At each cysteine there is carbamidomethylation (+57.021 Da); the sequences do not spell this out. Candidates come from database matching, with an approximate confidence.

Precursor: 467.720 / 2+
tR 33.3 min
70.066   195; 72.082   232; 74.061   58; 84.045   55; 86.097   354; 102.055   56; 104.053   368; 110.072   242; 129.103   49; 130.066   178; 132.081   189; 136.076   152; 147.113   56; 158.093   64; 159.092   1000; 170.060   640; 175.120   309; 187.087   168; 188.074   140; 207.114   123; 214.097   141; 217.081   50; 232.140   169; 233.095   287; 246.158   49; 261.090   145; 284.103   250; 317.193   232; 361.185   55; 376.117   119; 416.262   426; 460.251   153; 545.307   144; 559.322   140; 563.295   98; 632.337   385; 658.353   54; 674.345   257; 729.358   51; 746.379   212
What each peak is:
  72.082 immonium V
  84.045 immonium E-18
  102.055 immonium E
  104.053 immonium M
  158.093 y1-17
  175.120 y1
  232.140 y2
  233.095 a2
  261.090 b2
  361.185 y3
  376.117 b3
  460.251 y4
  559.322 y5
  674.345 y6
Candidates:
* MEDVVEGR (prob. 99%)
Modifications: none; Elemental formula: C37H63N11O15S; Backbone bonds with an ion: 6 of 7; From protein: Aquaporin (AQP, Q7KY01); Protein positions: 95-102; Measured neutral mass: 933.425 Da; Peptide ends: one end was not made by the enzyme; Order not fixed by the main ion series: M1-E2

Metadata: The origin of the sample is Drosophila melanogaster. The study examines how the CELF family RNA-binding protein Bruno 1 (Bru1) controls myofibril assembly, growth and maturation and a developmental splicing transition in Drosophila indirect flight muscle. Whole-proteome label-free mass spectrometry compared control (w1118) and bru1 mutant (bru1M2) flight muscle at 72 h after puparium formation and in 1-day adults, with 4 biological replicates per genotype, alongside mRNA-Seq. Conditions of this sample: material: flight muscle. The proteins were cleaved with trypsin. Spectra from Q Exactive HF, fragmentation method HCD.